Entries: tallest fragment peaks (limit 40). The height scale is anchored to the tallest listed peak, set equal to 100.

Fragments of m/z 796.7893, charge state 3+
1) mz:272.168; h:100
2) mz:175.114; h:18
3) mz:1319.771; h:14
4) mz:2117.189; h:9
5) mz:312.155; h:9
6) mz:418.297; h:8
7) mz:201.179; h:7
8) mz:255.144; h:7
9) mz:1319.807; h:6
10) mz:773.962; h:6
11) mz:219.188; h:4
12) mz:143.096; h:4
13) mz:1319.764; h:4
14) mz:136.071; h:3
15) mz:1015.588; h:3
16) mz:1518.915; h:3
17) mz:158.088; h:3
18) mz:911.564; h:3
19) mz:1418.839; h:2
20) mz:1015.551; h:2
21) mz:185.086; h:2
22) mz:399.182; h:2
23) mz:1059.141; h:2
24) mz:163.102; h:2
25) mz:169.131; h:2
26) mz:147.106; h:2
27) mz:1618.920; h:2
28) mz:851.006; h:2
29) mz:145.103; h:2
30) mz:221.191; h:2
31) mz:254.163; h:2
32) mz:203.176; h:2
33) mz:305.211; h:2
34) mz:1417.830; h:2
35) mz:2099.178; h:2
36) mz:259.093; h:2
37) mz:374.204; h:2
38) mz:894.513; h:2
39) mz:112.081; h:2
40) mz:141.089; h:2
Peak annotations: 272.168: y2, 2117.189: b17, 312.155: PVD internal, 418.297: b1, 255.144: y2-17, 773.962: b11^2, 1319.764: b9, 911.564: b6-17, 1418.839: b10, 254.163: y2-18, 2099.178: b17-18, 894.513: b14-18^2
Top candidate: (itraq8)-ISGRPLYLDVQATSPVDPR
Probability: 90%
Modified residues: an iTRAQ 8-plex tag on the N-terminus
Molecular formula: C99[13C]7H174N29[15N]O32
Mass error: +14.4 ppm
Intensity explained: 60%
Bond coverage: 5 of 18
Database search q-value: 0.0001
Organism: Arachis hypogaea
Precursor neutral mass: 2387.346 Da

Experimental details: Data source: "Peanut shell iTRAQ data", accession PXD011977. Taxon: Arachis hypogaea. Enzyme: trypsin. Analysis was carried out on TripleTOF 5600.